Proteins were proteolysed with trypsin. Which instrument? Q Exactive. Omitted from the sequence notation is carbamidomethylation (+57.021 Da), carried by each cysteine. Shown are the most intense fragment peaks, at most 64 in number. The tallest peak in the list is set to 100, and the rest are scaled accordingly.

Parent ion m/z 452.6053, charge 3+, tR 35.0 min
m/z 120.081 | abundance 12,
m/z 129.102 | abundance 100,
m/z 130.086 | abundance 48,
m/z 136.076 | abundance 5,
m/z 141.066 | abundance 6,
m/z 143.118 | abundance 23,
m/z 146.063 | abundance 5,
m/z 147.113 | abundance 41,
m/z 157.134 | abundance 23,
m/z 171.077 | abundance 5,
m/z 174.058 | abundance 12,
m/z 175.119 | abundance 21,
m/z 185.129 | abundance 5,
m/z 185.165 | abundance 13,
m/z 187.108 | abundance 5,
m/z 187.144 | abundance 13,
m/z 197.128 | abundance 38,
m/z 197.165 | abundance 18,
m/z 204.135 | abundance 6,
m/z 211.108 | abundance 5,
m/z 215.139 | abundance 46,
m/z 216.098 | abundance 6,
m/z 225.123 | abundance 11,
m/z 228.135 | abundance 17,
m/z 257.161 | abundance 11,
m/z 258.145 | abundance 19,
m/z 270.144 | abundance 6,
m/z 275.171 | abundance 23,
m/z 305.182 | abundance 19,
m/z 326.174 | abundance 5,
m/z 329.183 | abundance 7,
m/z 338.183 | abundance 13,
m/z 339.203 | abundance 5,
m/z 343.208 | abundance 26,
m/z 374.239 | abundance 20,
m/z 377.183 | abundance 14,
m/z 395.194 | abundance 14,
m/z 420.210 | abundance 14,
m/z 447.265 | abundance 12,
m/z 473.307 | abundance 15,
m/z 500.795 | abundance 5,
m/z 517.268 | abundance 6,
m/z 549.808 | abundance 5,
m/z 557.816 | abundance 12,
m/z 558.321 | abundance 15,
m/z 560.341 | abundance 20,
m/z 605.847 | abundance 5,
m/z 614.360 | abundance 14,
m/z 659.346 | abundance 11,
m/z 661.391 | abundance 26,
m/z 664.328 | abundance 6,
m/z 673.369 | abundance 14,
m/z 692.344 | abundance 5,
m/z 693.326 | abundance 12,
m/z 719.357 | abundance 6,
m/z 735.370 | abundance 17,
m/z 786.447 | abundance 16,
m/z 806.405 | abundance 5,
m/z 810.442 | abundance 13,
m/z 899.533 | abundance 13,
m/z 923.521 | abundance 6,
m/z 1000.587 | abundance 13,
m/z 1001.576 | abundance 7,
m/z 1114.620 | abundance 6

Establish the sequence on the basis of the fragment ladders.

The precursor appears at m/z 452.6053 with charge 3+; its neutral mass is 1354.794 Da.

Start at 19.018 (water plus a proton) and follow the y series from the C-terminus:
y1 147.113: +128.095 = K
y3 305.182: +158.069 = possibly A + S, or G + T
y4 420.210: +115.028 = D
y5 517.268: +97.058 = P
y6 673.369: +156.101 = R
y7 786.447: +113.078 = L/I
y8 899.533: +113.086 = L/I
y9 1000.587: +101.054 = T
y10 1114.620: +114.033 = N
Remaining mass between the last y ion and MH+: 241.18 = possibly K + L/I

So far the sequence reads <241.18>NTLLRPD<158.069>K, with masses in place of the unread parts. L is written for L/I.

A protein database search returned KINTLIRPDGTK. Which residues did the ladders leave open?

KI accounts for the 241.18 gap (calc. 241.179).
GT accounts for the 158.069 gap (calc. 158.069).
The peptide's calculated mass is 1354.793 Da.

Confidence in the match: almost certain
Assigned peaks: 147.113: y1, 305.182: y3, 420.210: y4, 517.268: y5, 673.369: y6, 786.447: y7, 899.533: y8, 1000.587: y9, 500.795: y9 2+, 1114.620: y10, 557.816: y10 2+, 614.360: y11 2+, 129.102: y1-H2O, 130.086: y1-NH3, 605.847: y11-NH3 2+, 339.203: b3-NH3, 329.183: int INT, 558.321: y10 2+ isotope
Probable second peptide in the scan: ELTSVVQK (2+), giving 275.171: y2, 374.239: y3, 473.307: y4, 560.341: y5, 661.391: y6